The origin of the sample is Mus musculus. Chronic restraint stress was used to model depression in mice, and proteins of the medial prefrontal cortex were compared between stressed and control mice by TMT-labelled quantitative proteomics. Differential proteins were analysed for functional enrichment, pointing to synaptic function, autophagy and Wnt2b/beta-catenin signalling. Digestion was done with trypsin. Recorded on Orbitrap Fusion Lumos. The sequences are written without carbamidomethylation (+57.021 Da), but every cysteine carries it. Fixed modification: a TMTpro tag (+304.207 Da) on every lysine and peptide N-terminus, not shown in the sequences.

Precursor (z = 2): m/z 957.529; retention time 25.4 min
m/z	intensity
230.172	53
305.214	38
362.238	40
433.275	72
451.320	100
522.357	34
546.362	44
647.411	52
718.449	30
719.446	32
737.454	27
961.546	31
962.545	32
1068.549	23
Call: GALTAQDESSQAK
Reliability: very high
Molecular formula: C68[13C]14H138N18[15N]4O29; Calculated mass: 1913.0351 Da; Bonds covered: 10 of 12; Observed mass: 1913.043 Da
Peak assignments:
230.172	53	?
305.214	38	?
362.238	40	b_1
433.275	72	b_2
451.320	100	y_1
522.357	34	y_2
546.362	44	b_3
647.411	52	b_4
718.449	30	b_5
719.446	32	y_4-H2O
737.454	27	y_4
961.546	31	b_7
962.545	32	b_7+i
1068.549	23	y_7